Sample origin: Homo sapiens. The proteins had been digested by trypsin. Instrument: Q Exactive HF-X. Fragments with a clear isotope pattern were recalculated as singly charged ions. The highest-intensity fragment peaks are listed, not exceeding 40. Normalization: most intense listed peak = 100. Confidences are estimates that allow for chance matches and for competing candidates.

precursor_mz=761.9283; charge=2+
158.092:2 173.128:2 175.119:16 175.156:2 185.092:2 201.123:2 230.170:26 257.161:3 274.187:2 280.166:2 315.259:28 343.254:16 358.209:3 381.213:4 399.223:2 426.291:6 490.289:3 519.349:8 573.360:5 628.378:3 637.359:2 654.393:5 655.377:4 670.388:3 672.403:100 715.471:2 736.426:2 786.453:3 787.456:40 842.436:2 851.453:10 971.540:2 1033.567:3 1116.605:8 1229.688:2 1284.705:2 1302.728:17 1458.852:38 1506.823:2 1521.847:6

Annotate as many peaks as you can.
y1 +R = 175.119, y2 +V = 274.187, y6 = 672.403, y9 +FVD = 1033.567, b1 +[+229.1629]-I = 343.254, b2 +M[+15.9949] = 490.289, b3 +F = 637.359, b4 +V = 736.426, b5 +D = 851.453, y1-NH3 = 158.092, y2-NH3 = 257.161, y3-NH3 = 358.209, y6-H2O = 654.393, y6-NH3 = 655.377, y10-CH4SO = 1116.605, b2-CH4SO = 426.291, b3-CH4SO = 573.360, b5-CH4SO = 787.456, b7-CH4SO = 971.540, a1 = 315.259, int(SL-CO) = 173.128, int(PS) = 185.092, int(SL) = 201.123, int(PSLT) = 399.223, whole tag = 230.170

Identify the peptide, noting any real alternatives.
[+229.1629]-IM[+15.9949]FVDPSLTVR
Conf.: 0.99